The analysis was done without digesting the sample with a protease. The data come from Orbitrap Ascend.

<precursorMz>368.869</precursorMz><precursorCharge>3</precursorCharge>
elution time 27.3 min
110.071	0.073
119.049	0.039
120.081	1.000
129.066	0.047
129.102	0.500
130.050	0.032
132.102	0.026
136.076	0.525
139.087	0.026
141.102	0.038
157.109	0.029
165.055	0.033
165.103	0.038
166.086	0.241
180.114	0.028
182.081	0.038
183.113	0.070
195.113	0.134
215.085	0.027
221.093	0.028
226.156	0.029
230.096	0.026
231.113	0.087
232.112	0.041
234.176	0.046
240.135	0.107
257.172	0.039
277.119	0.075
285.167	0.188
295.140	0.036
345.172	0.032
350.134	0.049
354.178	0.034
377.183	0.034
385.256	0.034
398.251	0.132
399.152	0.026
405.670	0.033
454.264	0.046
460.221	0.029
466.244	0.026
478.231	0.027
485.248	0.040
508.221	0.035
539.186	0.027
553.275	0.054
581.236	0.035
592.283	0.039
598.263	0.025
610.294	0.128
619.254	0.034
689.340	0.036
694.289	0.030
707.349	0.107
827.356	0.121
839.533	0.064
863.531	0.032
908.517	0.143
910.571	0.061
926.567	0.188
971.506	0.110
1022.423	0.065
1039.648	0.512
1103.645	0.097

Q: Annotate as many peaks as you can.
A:
mz,ion
182.08,y1 +Y
466.24,y3 +QR
553.28,y4 +S
610.29,y5 +G
707.35,y6 +P
354.18,y6^2+
285.17,b2 +RQ
398.25,b3 +L
592.28,y5-H2O
689.34,y6-H2O
345.17,y6-H2O^2+
257.17,a2
136.08,Y immonium

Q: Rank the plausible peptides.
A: RQLPGSQRY
Reliability: 0.99

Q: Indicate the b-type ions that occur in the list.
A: b2 and b3.

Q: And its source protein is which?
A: Solute carrier organic anion transporter family member 4A1 (SLCO4A1, Q96BD0), residues 333 to 341.

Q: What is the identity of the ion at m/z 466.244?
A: The identity of the m/z 466.244 peak is y3: the last 3 residues (QRY), charge 1+.

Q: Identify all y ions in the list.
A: y1, y3, y4, y5 and y6.